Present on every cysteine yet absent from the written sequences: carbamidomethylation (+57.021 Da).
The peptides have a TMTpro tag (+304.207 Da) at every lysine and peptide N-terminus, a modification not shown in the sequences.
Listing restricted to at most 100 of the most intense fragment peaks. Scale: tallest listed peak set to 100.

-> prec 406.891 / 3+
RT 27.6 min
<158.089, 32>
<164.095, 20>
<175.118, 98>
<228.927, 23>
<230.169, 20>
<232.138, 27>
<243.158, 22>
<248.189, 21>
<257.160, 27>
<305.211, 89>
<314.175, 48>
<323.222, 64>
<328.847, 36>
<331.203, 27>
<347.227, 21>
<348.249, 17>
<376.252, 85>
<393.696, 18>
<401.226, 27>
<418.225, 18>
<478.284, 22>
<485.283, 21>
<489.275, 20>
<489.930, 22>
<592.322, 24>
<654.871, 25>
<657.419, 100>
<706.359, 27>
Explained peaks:
- 158.089: y1-NH3+
- 175.118: y1+
- 232.138: y2+
- 257.160: b2++
- 305.211: cleaved tag
- 314.175: b3++
- 331.203: y3+
- 376.252: b1+
- 401.226: precursor-NH3+++
- 478.284: y4+
- 592.322: y5+
- 706.359: y6+
Proposed sequence: AHNNFVGR (99%)
Formula: C47[13C]7H84N16[15N]2O14
Backbone bonds with an ion: 7 of 7
Observed mass: 1217.651 Da
Residues the ladder does not order: none

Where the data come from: The study's record names Homo sapiens and Bos taurus. Sample details: strain: Expi293; material: cell line tryptic peptides; treatment: Tris quench. The protein sample was treated with trypsin for digestion. The instrument was Orbitrap Ascend, and the fragmentation method was HCD.